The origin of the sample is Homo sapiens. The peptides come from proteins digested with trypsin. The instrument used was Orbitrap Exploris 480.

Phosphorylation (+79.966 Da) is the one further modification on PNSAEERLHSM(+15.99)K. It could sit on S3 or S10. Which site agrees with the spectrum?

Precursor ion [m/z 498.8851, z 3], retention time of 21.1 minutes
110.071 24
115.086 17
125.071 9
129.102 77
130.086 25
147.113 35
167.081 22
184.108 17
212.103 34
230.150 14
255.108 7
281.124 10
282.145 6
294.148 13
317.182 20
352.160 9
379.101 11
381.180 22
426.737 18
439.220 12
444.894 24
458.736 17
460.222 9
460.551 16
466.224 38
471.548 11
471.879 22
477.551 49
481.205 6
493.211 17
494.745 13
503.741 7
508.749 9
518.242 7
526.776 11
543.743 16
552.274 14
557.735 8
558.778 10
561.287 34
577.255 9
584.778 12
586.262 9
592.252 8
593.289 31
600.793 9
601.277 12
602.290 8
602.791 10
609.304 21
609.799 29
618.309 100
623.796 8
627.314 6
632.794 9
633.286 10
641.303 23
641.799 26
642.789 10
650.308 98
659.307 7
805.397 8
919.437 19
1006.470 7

What is seen for b3+ at 379.101, y3+ at 381.180 and y7++ at 458.736 fits S3 and does not fit S10. Site = S3; peptide = PNS(+79.97)AEERLHSM(+15.99)K.

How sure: secure, 99%
Annotated peaks: 110.071: Imm-H; 129.102: y1-H2O+; 130.086: y1-NH3+; 147.113: y1+; 184.108: a2+; 212.103: b2+; 230.150: y2-CH4SO+; 281.124: b3-H3PO4+; 294.148: y2+; 317.182: y3-CH4SO+; 352.160: b4-H3PO4+; 379.101: b3+; 381.180: y3+; 426.737: y7-CH4SO++; 458.736: y7++; 466.224: parent-H3PO4+++; 477.551: parent-CH4SO+++; 481.205: b5-H3PO4+; 493.211: parent-NH3+++; 508.749: b9-H3PO4++; 518.242: y4+; 526.776: y9-CH4SO++; 557.735: b9++; 558.778: y9++; 592.252: b10-H2O++; 593.289: y10-H3PO4++; 650.308: y11-H3PO4++